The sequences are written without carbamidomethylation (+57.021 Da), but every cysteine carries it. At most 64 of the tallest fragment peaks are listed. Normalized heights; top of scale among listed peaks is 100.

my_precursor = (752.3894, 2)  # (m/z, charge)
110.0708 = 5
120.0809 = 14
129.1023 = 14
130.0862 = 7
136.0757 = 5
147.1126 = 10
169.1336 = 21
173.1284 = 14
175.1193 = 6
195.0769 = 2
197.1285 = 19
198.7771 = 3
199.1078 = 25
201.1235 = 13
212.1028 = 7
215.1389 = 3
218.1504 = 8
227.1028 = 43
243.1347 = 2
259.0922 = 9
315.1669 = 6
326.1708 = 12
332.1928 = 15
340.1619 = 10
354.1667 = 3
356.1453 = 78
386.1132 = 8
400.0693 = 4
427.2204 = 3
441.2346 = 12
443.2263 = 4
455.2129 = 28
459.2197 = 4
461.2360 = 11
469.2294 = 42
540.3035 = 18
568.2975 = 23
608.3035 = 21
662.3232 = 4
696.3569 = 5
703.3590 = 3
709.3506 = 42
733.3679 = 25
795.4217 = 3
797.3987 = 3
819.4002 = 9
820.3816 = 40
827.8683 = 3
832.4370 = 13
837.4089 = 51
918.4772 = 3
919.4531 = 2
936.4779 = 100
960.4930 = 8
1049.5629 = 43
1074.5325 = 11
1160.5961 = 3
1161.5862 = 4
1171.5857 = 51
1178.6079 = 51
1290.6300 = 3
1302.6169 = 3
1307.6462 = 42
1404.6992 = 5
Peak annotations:
- 147.11: y1 +K
- 218.15: y2 +A
- 332.19: y3 +N
- 461.24: y4 +E
- 608.30: y5 +F
- 709.35: y6 +T
- 837.41: y7 +Q
- 936.48: y8 +V
- 1049.56: y9 +I
- 1178.61: y10 +E
- 1307.65: y11 +E
- 1404.70: y12 +P
- 197.13: b2 +VP
- 326.17: b3 +E
- 455.21: b4 +E
- 568.30: b5 +I
- 795.42: b7 +VQ
- 129.10: y1-H2O
- 130.09: y1-NH3
- 201.12: y2-NH3
- 315.17: y3-NH3
- 443.23: y4-H2O
- 819.40: y7-H2O
- 820.38: y7-NH3
- 919.45: y8-NH3
- 1160.60: y10-H2O
- 1161.59: y10-NH3
- 1290.63: y11-NH3
- 169.13: a2
- 427.22: a4
- 540.30: a5
- 199.11: int(PE-CO)
- 215.14: int(EI-CO)
- 227.10: int(PE)
- 243.13: int(EI)
- 259.09: int(EE)
- 356.15: int(PEE)
- 469.23: int(PEEI)
- 696.36: int(PEEIVQ)
- 120.08: imm F
Candidate peptides:
1. VPEEIVQTFENAK, 0.99
PTMs: none
Intensity explained: 80%
Cleavages seen: 12 of 12
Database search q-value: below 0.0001
Order taken from the database: none

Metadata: The sample analysed here came from Schistosoma mansoni. The sample: material: esophageal fragment; time: adult, 45 days after mouse infection. Enzyme: trypsin.